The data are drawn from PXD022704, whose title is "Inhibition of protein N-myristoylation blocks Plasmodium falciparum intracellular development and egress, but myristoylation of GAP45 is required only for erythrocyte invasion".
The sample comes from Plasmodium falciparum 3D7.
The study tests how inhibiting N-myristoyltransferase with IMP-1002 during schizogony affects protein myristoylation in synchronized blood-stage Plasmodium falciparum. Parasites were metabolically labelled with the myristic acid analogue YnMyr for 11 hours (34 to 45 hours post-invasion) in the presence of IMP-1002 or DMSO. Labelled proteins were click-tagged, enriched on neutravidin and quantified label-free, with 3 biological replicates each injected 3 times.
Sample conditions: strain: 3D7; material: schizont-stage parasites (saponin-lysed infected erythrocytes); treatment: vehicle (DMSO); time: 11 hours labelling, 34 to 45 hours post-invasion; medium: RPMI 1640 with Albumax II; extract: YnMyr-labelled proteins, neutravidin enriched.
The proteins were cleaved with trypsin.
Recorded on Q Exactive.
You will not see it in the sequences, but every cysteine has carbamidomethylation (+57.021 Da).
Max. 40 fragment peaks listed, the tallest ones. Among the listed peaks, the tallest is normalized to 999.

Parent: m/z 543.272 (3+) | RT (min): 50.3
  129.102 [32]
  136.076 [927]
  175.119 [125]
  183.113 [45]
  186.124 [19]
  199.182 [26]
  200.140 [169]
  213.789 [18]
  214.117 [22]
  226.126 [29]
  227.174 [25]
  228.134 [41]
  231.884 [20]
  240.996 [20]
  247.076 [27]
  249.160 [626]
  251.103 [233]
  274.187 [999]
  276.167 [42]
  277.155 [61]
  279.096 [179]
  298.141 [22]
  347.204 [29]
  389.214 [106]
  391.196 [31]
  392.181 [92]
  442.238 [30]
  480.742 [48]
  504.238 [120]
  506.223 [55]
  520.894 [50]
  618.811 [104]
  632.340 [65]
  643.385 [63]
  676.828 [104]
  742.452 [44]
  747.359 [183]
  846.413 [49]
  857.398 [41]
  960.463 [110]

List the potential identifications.
YLDYLNVDKN(+0.98)DVR
Est. probability: 99%
Next best: n/a

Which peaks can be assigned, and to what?
274.187 is y2+; 136.076 is imm Y; 249.160 is a2+; 251.103 is DY-CO internal; 747.359 is y6+; 279.096 is DY internal; 200.140 is LN-CO internal; 175.119 is y1+; 504.238 is y4+; 960.463 is y8+; 389.214 is y3+; 618.811 is y10++; 392.181 is b3+; 632.340 is y5+; 277.155 is b2+; 506.223 is DYLN internal; 480.742 is y8++; 228.134 is LN internal; 391.196 is YLN internal; 214.117 is NV internal; 186.124 is NV-CO internal